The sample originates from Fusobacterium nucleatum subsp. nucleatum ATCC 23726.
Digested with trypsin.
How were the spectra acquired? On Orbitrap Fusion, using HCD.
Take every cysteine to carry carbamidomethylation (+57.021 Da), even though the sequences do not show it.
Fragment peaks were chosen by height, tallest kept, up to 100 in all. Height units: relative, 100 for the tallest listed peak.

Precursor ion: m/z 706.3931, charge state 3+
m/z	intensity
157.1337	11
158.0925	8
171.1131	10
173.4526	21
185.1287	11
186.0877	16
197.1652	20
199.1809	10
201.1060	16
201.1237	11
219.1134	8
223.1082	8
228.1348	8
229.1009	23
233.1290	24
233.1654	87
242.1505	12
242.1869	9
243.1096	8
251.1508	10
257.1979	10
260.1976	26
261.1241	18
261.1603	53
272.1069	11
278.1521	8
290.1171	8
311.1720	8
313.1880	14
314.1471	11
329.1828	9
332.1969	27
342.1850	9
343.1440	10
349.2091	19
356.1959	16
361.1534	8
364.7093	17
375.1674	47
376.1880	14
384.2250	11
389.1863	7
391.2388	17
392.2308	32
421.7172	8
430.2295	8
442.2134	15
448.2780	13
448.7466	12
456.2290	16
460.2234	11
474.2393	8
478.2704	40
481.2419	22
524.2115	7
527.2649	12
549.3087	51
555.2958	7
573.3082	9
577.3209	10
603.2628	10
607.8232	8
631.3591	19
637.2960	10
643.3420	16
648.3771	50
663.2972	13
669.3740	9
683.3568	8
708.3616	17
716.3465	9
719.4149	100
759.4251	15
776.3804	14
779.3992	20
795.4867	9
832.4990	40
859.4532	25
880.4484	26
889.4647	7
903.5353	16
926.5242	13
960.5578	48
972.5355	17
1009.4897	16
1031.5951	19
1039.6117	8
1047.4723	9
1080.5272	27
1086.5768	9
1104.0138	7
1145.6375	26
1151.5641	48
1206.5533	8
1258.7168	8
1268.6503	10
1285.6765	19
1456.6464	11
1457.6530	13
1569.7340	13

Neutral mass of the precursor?
Computed: 2116.157 Da. Method: (m/z − 1.00728) × 3.

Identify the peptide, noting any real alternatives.
KKPYNPMINAGAIAVASMIK - 99%

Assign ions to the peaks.
int. GAI = 242.1505, y_2-H2O+ = 242.1869, int. NAG = 243.1096, b_2+ = 257.1979, y_2+ = 260.1976, int. ASM-H2O = 272.1069, int. ASM = 290.1171, int. AGAI = 313.1880, int. NAGA = 314.1471, int. AVAS = 329.1828, int. PMI = 342.1850, int. NPM = 343.1440, b_6-NH3++ = 356.1959, b_6++ = 364.7093, int. PYN = 375.1674, int. VASM = 389.1863, y_3+ = 391.2388, b_7-NH3++ = 421.7172, b_7++ = 430.2295, int. NPMI = 456.2290, y_4+ = 478.2704, int. PMINA = 527.2649, y_5+ = 549.3087, int. PYNPM = 603.2628, b_11++ = 607.8232, b_5+ = 631.3591, b_12++ = 643.3420, y_6+ = 648.3771, int. PYNPMI = 716.3465, y_7+ = 719.4149, y_8+ = 832.4990, b_7+ = 859.4532, y_9+ = 903.5353, y_10+ = 960.5578, b_8+ = 972.5355, y_11+ = 1031.5951, b_9+ = 1086.5768, y_12+ = 1145.6375, y_13+ = 1258.7168, b_12-NH3+ = 1268.6503, b_12+ = 1285.6765

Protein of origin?
Glutaminase (glsA, Q8RDV3), residues 105 to 124.